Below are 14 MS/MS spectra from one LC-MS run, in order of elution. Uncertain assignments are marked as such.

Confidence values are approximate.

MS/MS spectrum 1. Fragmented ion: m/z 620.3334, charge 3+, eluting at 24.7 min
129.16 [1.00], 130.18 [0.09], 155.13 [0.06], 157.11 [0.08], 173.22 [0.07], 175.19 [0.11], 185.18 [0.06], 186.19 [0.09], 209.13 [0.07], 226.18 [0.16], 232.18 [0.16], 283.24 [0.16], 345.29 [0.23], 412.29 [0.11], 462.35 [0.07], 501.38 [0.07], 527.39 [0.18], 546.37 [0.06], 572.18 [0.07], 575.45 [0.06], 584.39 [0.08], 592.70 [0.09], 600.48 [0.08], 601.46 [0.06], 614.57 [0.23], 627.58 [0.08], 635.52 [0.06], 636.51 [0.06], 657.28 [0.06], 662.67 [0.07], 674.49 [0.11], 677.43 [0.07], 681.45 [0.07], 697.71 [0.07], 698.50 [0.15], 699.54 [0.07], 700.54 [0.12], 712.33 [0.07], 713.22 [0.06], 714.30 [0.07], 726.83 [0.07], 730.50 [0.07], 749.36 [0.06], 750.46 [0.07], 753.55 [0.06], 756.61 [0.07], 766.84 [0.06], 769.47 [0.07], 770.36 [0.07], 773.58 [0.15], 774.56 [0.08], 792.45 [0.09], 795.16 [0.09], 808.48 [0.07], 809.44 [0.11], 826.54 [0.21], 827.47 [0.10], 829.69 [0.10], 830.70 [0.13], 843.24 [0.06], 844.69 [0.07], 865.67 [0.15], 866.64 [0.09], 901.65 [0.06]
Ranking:
1) KAMQIQEQKVQLEER as its M+1 isotope [highly likely]
Annotated peaks: 175.19 is y1, 546.37 is y4, 674.49 is y5, 773.58 is y6, 901.65 is y7, 865.67 is y14++, 829.69 is b7, 700.54 is b6 or y11++, 774.56 is y6 13C

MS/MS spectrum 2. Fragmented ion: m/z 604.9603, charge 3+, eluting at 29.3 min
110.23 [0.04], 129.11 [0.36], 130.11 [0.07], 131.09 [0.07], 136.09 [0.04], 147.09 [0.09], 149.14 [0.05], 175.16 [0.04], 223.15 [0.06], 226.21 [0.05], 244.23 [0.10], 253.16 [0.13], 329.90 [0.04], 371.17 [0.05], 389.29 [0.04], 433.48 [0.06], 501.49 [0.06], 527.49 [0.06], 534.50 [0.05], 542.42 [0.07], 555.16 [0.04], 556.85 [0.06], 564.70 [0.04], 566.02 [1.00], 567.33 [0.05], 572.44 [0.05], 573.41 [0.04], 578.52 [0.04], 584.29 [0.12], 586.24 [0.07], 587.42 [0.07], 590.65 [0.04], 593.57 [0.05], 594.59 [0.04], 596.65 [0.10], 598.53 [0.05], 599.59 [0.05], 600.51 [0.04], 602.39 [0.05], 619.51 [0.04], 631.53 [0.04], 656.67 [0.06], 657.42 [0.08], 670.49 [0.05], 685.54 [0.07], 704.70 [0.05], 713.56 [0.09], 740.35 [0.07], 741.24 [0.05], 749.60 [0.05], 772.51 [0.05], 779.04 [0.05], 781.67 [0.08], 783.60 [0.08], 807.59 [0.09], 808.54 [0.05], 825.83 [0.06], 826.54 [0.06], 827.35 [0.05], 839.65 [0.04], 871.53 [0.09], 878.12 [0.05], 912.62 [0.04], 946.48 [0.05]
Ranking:
1) AGAGMITQHSSN[Deamidated]ASPINR [more likely than not]
2) AGAGMITQHSSNASPIN[Deamidated]R [less likely]
The fragments leave the site open.
Annotated peaks (first sequence): 175.16 is y1, 586.24 is y5, 657.42 is y6, 772.51 is y7, 946.48 is y9, 542.42 is y10++, 713.56 is y13++, 779.04 is y14++, 807.59 is y15++, 871.53 is y17++, 129.11 is b2, 602.39 is b7, 584.29 is b7-H2O, 110.23 is H immonium

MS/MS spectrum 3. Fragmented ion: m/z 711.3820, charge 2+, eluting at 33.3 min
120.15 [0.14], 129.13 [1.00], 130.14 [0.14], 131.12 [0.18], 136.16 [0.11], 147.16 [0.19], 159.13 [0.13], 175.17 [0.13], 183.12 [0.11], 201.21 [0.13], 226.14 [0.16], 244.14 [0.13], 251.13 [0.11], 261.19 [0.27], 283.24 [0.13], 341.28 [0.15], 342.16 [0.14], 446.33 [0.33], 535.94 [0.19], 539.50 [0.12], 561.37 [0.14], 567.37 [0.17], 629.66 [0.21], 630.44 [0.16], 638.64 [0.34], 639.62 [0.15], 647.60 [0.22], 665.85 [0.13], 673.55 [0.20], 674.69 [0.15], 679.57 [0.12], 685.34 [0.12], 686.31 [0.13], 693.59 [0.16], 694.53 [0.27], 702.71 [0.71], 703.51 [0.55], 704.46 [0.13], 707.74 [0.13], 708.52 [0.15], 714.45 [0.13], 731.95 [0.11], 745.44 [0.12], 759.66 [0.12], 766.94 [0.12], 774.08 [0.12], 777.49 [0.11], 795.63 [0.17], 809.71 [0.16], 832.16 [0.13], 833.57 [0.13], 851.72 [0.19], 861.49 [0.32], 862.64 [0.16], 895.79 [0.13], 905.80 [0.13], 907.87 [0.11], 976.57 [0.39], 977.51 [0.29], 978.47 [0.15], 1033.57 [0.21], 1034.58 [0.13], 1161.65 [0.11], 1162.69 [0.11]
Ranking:
1) RALPEFFN[Deamidated]GKNK [almost certain]
Annotated peaks: 147.16 is y1, 261.19 is y2, 446.33 is y4, 561.37 is y5, 708.52 is y6, 341.28 is b3, 567.37 is b5, 714.45 is b6, 861.49 is b7, 976.57 is b8, 1033.57 is b9, 1161.65 is b10, 638.64 is b11++, 244.14 is y2-NH3, 129.13 is a1, 702.71 is parent-H2O++, 120.15 is F immonium, 862.64 is b7 13C, 977.51 is b8 13C, 1034.58 is b9 13C

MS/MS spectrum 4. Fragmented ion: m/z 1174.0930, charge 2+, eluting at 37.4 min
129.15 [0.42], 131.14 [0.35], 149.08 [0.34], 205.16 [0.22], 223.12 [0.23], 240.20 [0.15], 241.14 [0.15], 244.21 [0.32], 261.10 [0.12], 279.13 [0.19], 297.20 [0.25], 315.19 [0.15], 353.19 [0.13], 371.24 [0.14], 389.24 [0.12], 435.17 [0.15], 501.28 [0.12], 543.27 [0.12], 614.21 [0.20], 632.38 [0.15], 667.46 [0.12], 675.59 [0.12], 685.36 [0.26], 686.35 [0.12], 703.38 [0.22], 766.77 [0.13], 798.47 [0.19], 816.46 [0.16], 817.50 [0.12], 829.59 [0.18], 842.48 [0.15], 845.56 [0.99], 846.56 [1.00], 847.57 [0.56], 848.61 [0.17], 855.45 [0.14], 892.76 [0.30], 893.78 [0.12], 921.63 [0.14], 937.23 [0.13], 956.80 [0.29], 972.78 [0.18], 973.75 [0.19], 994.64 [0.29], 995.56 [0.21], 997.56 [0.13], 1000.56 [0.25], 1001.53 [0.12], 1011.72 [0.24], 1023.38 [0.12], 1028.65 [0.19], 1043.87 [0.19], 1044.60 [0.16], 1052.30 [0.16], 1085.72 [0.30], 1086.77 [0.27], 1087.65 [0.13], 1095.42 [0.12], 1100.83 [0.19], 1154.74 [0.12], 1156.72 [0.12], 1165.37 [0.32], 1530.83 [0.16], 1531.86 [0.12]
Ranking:
1) ASGSGGGSAALGPSGFGPSGGSGTKLPK as its M+1 isotope [highly likely]
Annotated peaks: 244.21 is y2, 1028.65 is y11, 1085.72 is y12, 1530.83 is y17, 937.23 is y21++, 632.38 is b9, 703.38 is b10, 816.46 is b11, 1052.30 is b26++, 1100.83 is b27++, 129.15 is y1-H2O, 543.27 is b8-H2O, 614.21 is b9-H2O, 685.36 is b10-H2O, 798.47 is b11-H2O, 855.45 is b12-H2O, 131.14 is a2, 389.24 is a6, 845.56 is a12, 686.35 is b10-H2O 13C, 1531.86 is y17 13C

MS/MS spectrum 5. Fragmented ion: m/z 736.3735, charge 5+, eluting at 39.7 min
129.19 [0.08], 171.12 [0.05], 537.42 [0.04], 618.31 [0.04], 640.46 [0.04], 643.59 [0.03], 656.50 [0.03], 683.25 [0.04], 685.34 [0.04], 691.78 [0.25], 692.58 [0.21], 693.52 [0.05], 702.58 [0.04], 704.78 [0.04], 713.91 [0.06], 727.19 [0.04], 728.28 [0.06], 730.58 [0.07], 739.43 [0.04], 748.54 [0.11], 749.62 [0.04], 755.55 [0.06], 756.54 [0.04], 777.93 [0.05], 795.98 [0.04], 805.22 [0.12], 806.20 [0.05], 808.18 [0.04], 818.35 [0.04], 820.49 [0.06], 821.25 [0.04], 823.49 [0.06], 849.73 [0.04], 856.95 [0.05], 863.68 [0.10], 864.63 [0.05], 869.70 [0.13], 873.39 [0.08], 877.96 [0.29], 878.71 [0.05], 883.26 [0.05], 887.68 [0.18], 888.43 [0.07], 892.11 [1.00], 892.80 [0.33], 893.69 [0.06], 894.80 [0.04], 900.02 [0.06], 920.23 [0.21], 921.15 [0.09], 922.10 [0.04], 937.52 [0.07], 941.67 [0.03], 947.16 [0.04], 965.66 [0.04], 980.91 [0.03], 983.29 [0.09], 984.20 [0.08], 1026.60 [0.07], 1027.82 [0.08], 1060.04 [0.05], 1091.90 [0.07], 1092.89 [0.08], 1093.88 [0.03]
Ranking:
1) IGGGDTTEHIQTHFESKTELLPSRPHAPCPPAPR as its M+1 isotope [highly likely]
Annotated peaks: 537.42 is y5, 640.46 is y6, 691.78 is y13++, 805.22 is y15++, 869.70 is y16++, 1027.82 is y19++, 171.12 is b2, 920.23 is y17++ or b17++

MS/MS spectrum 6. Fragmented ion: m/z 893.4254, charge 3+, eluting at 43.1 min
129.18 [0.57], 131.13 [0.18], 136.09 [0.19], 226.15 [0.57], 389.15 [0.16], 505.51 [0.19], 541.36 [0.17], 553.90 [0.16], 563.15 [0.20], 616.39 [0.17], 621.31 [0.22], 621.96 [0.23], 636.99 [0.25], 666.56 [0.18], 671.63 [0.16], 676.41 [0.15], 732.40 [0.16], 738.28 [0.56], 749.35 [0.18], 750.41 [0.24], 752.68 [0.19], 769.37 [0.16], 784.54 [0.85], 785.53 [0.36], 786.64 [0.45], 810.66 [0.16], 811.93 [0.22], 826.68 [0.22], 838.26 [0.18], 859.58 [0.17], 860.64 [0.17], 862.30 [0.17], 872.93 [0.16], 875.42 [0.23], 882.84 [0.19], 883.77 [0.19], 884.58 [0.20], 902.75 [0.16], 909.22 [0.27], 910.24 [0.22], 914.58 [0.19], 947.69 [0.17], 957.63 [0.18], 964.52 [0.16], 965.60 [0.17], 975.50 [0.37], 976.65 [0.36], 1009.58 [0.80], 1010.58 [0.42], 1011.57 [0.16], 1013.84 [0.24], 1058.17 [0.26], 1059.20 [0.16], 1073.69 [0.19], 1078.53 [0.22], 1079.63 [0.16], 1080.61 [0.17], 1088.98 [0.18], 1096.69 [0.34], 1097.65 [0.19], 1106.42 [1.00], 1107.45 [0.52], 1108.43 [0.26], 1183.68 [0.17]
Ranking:
1) GYMQRNPQMPQYSSPQPGSALSPR as its M+1 isotope [highly likely]
Annotated peaks: 784.54 is y8, 1009.58 is y10, 505.51 is y10++, 1096.69 is y11, 1183.68 is y12, 738.28 is y14++, 786.64 is y15++, 964.52 is y18++, 750.41 is b6, 975.50 is b8, 1106.42 is b9, 553.90 is b9++, 666.56 is b11++, 883.77 is b15++, 947.69 is b16++, 732.40 is b6-H2O, 1078.53 is a9 or y11-H2O, 136.09 is Y immonium, 785.53 is y8 13C, 1010.58 is y10 13C, 1097.65 is y11 13C, 1107.45 is b9 13C

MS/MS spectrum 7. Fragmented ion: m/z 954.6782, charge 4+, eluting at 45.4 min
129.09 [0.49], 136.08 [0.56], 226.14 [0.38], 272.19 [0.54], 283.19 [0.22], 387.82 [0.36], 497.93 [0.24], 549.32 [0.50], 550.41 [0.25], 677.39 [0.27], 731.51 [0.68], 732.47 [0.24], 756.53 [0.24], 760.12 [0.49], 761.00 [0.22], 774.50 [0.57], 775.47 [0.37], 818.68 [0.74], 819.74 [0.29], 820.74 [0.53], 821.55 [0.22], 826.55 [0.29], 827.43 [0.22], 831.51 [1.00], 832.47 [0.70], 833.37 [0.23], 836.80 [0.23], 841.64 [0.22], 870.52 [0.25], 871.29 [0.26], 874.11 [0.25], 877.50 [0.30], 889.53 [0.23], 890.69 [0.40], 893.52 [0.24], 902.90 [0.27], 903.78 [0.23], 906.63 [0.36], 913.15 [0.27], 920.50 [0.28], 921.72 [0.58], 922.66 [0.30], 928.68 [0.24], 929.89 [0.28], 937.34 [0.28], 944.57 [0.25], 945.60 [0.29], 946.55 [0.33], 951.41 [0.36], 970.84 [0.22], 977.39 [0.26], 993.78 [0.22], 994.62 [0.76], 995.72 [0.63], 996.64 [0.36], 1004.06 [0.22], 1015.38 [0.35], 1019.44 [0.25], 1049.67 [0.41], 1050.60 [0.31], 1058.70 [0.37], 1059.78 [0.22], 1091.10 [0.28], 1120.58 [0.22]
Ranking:
1) QPSGGQIHTGMGSYQQNSMGSYGPQGGQYGPQGGYPR as its M+1 isotope [highly likely]
Annotated peaks: 272.19 is y2, 549.32 is y5, 677.39 is y6, 774.50 is y7, 387.82 is y7++, 831.51 is y8, 994.62 is y9, 497.93 is y9++, 731.51 is y14++, 760.12 is y15++, 841.64 is y16++, 226.14 is b2, 906.63 is b9, 929.89 is b18++, 889.53 is b9-NH3, 945.60 is b10-H2O, 1058.70 is b21-H2O++, 756.53 is y7-H2O or b15-H2O++, 136.08 is Y immonium

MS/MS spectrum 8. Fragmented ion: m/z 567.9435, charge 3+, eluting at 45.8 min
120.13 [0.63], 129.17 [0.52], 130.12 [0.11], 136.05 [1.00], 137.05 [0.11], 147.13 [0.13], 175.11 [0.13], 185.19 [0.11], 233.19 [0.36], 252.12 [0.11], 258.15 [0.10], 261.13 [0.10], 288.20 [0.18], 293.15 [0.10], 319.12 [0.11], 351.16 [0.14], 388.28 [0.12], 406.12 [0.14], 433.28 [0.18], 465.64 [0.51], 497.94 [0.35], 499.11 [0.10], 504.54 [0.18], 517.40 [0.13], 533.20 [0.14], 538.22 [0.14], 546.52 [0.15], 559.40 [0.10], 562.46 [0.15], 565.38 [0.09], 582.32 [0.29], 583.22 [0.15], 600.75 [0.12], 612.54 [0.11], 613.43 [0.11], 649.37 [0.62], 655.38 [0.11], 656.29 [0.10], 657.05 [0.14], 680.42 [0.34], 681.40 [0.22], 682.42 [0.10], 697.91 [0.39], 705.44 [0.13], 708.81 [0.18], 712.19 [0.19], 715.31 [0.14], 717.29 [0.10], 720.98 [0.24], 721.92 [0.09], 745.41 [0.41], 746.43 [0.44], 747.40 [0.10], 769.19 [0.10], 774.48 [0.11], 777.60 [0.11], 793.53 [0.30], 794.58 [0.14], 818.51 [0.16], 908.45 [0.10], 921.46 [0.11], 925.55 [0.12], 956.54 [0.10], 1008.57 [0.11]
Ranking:
1) NHVCQYYIYELQK as its M+1 isotope [highly likely]
Annotated peaks: 147.13 is y1, 388.28 is y3, 517.40 is y4, 680.42 is y5, 793.53 is y6, 956.54 is y7, 252.12 is b2, 351.16 is b3, 582.32 is b5, 745.41 is b6, 908.45 is b7, 129.17 is y1-H2O, 565.38 is b5-NH3, 136.05 is Y immonium, 794.58 is y6 13C

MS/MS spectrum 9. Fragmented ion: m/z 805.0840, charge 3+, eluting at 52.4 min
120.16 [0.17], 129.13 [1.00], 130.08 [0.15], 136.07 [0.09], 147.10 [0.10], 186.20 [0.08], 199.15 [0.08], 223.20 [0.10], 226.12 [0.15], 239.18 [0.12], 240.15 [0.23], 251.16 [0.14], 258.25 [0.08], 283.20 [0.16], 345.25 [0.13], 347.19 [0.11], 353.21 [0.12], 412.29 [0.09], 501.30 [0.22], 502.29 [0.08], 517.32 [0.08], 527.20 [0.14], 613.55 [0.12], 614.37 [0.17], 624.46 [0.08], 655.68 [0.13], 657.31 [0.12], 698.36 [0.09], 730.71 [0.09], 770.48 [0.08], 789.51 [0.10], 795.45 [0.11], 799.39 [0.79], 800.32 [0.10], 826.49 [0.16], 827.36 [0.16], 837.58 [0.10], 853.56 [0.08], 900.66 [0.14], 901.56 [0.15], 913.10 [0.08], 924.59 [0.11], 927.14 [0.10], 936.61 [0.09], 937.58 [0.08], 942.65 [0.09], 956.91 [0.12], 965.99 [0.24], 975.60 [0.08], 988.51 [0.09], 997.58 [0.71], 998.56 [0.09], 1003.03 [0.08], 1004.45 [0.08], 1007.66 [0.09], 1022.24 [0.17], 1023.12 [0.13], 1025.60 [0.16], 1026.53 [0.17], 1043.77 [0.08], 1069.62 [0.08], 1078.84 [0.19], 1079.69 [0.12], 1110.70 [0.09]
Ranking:
1) QKLLEENVSAFKTEYDAVAEK as its M+1 isotope [almost certain]
Annotated peaks: 147.10 is y1, 347.19 is y3, 517.32 is y5, 795.45 is y7, 924.59 is y8, 1025.60 is y9, 1022.24 is y18++, 1078.84 is y19++, 258.25 is y2-H2O, 614.37 is y6-H2O, 770.48 is y14-H2O++, 239.18 is b2-H2O, 240.15 is b2-NH3, 353.21 is b3-NH3, 936.61 is b8-H2O, 129.13 is y1-H2O or b2++, 120.16 is F immonium, 136.07 is Y immonium

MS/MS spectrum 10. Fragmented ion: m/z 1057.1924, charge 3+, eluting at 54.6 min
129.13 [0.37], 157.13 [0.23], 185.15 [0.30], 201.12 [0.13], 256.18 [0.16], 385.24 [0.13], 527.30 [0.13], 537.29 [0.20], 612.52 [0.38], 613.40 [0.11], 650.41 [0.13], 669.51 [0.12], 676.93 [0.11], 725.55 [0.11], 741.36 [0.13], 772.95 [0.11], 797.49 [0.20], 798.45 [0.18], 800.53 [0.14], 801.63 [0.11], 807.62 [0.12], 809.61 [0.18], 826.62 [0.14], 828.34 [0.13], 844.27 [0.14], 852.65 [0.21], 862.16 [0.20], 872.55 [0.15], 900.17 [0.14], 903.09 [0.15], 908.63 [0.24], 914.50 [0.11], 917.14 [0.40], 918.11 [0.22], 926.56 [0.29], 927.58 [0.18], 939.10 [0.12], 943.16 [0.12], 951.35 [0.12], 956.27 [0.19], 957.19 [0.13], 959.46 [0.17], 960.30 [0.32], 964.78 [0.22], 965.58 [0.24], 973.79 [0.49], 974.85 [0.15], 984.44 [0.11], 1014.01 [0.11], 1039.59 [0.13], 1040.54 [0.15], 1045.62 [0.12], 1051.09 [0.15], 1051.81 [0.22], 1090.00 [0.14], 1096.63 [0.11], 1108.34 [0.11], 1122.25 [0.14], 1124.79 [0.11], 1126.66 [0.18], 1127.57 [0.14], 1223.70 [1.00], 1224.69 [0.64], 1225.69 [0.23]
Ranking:
1) ALAEADSTKKEEETNSQLPSLEFLSSTSR as its M+1 isotope [highly likely]
Annotated peaks: 537.29 is y5, 650.41 is y6, 797.49 is y7, 926.56 is y8, 1039.59 is y9, 1126.66 is y10, 1223.70 is y11, 612.52 is y11++, 185.15 is b2, 256.18 is b3, 385.24 is b4, 809.61 is b15++, 917.14 is b17++, 973.79 is b18++, 1122.25 is b21++, 741.36 is b8-H2O, 800.53 is b15-H2O++, 157.13 is y1-H2O or a2, 1051.09 is parent-H2O+++, 927.58 is y8 13C, 1127.57 is y10 13C, 1224.69 is y11 13C

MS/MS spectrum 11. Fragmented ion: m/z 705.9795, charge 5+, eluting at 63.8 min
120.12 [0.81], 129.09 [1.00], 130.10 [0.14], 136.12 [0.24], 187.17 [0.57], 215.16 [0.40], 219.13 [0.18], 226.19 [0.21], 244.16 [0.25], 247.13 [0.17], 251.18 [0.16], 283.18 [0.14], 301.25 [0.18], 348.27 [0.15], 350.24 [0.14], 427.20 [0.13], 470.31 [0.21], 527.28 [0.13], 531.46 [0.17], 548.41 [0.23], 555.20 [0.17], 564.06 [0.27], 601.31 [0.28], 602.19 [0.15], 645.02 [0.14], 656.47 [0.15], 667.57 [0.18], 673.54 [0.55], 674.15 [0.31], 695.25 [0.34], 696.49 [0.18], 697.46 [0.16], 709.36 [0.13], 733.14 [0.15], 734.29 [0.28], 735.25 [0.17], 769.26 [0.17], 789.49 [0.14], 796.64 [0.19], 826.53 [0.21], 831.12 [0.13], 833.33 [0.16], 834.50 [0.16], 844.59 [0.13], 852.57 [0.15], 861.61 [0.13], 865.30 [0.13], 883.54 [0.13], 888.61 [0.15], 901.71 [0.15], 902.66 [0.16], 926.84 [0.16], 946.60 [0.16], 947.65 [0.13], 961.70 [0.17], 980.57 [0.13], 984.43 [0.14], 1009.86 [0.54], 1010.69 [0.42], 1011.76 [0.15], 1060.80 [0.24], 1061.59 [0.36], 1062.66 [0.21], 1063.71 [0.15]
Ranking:
1) TLLPHDPTADVFVTPAEEKPIEIQ[Deamidated]WVKPEPK [about even]
2) TLLPHDPTADVFVTPAEEKPIEIQWVKPEPK as its M+1 isotope [less likely]
Deamidation and a 13C precursor both add about 1 Da.
Annotated peaks (first sequence): 244.16 is y2, 470.31 is y4, 883.54 is y7, 733.14 is y12++, 961.70 is y16++, 1009.86 is y17++, 674.15 is y17+++, 1060.80 is y18++, 215.16 is b2, 946.60 is b9, 1061.59 is b10, 531.46 is b10++, 129.09 is y1-H2O, 226.19 is y2-H2O, 187.17 is a2, 120.12 is F immonium, 1062.66 is b10 13C

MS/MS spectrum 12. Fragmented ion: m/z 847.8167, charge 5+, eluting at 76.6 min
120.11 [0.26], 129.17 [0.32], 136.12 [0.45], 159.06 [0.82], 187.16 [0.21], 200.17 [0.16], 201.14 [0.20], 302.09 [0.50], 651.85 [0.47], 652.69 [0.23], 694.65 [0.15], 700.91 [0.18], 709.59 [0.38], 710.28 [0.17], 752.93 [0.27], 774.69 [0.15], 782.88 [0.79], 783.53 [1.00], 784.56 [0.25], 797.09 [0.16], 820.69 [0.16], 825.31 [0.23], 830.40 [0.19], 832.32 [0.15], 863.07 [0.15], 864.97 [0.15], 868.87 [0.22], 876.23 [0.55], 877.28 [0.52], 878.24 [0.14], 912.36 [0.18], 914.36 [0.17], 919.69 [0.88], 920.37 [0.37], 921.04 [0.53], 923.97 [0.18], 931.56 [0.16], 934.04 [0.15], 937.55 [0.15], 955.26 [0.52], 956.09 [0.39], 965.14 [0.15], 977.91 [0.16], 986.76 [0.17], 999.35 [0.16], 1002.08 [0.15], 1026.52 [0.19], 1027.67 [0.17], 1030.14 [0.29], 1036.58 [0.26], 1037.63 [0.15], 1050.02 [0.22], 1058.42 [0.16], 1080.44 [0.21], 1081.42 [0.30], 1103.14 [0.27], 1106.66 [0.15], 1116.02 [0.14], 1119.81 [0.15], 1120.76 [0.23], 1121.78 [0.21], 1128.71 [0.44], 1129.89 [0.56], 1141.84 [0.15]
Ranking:
1) SVDLGEDNVTEQTNHIIIPSYASWFDYNCIHVIERR as its M+1 isotope [more likely than not]
Annotated peaks: 651.85 is y10++, 709.59 is y11++, 782.88 is y12++, 919.69 is y14++, 955.26 is y15++, 1036.58 is y16++, 1128.71 is y18++, 752.93 is y18+++, 187.16 is b2, 302.09 is b3, 830.40 is b8, 820.69 is b15++, 912.36 is b9-NH3, 120.11 is F immonium, 136.12 is Y immonium, 159.06 is W immonium

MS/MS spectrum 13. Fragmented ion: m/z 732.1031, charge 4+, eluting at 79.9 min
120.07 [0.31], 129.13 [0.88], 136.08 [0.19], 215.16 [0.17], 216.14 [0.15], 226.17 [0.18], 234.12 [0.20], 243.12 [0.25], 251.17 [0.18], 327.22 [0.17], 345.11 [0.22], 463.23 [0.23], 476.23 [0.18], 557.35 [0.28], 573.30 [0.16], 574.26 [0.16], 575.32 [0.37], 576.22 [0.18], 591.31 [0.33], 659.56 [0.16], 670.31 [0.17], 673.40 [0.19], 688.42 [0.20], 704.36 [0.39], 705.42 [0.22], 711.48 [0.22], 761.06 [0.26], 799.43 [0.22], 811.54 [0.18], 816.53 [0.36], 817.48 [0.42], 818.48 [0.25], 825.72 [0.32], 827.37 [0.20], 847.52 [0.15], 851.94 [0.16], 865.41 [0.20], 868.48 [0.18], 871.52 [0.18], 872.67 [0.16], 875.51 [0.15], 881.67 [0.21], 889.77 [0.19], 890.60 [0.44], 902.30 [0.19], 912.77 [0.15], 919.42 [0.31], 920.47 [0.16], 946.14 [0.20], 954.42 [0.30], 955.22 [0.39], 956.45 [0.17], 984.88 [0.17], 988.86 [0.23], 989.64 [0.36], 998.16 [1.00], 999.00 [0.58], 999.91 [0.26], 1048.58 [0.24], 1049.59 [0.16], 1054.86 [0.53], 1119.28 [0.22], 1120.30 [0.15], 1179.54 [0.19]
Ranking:
1) MGSSLVIEISEEEVNKMESQLQNDSK as its M+1 isotope [almost certain]
Annotated peaks: 234.12 is y2, 463.23 is y4, 591.31 is y5, 704.36 is y6, 919.42 is y8, 1048.58 is y9, 1179.54 is y10, 711.48 is y12++, 761.06 is y13++, 825.72 is y14++, 954.42 is y16++, 998.16 is y17++, 1054.86 is y18++, 1119.28 is y19++, 476.23 is b5, 575.32 is b6, 688.42 is b7, 817.48 is b8, 129.13 is y1-H2O, 573.30 is y5-H2O, 345.11 is b4-H2O, 557.35 is b6-H2O, 670.31 is b7-H2O, 799.43 is b8-H2O, 576.22 is b6 13C, 705.42 is y6 13C, 818.48 is b8 13C, 920.47 is y8 13C, 1049.59 is y9 13C

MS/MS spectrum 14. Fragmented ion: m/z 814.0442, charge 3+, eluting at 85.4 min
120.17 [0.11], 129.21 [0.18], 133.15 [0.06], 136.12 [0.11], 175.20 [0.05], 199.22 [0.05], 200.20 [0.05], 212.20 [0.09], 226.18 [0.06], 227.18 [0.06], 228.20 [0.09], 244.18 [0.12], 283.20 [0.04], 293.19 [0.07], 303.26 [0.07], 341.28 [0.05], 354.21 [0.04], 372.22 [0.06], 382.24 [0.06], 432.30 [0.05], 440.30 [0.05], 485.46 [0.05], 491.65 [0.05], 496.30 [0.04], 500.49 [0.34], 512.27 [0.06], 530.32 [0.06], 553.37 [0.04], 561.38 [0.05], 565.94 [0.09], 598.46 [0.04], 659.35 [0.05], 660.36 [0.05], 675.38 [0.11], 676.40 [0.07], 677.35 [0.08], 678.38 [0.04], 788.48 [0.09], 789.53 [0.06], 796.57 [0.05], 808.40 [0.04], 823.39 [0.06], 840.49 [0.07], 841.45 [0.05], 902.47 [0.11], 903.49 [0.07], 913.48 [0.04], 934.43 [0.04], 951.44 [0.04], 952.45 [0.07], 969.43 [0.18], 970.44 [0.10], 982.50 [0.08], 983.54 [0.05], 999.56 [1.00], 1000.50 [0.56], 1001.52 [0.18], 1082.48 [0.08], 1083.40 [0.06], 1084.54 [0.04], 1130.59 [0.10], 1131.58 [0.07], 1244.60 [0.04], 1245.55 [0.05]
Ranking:
1) DQQSAFYEILNMPN[Deamidated]LNEEQR [about even]
2) DQQSAFYEILNMPNLN[Deamidated]EEQR [less likely]
3) DQQSAFYEILN[Deamidated]MPNLNEEQR [less likely]
The fragments leave the site open.
Annotated peaks (first sequence): 175.20 is y1, 303.26 is y2, 432.30 is y3, 561.38 is y4, 675.38 is y5, 788.48 is y6, 1000.50 is y8, 1245.55 is y10, 244.18 is b2, 372.22 is b3, 530.32 is b5, 677.35 is b6, 840.49 is b7, 969.43 is b8, 1082.48 is b9, 598.46 is b10++, 226.18 is b2-H2O, 354.21 is b3-H2O, 512.27 is b5-H2O, 659.35 is b6-H2O, 823.39 is b7-NH3, 951.44 is b8-H2O, 952.45 is b8-NH3, 120.17 is F immonium, 136.12 is Y immonium, 678.38 is b6 13C, 789.53 is y6 13C, 970.44 is b8 13C, 1001.52 is y8 13C, 1083.40 is b9 13C

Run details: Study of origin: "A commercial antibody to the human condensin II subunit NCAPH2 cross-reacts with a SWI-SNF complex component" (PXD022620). Taxon: Homo sapiens. The study tests whether a commercial polyclonal anti-NCAPH2 antibody (B276) used to probe the condensin II interactome also pulls down SWI/SNF chromatin remodelling complex components. Immunoprecipitations from human HEK-293T nuclear lysates (crosslinked or not) with B276 were analysed by LC-MS/MS and scored against controls for enrichment. Sample conditions: extract: on-bead tryptic digest of immunoprecipitate; method: Orbitrap Fusion. Enzymatic digestion was performed using trypsin. How were the ions fragmented? By HCD. Fragment m/z values are accurate only to about 0.5.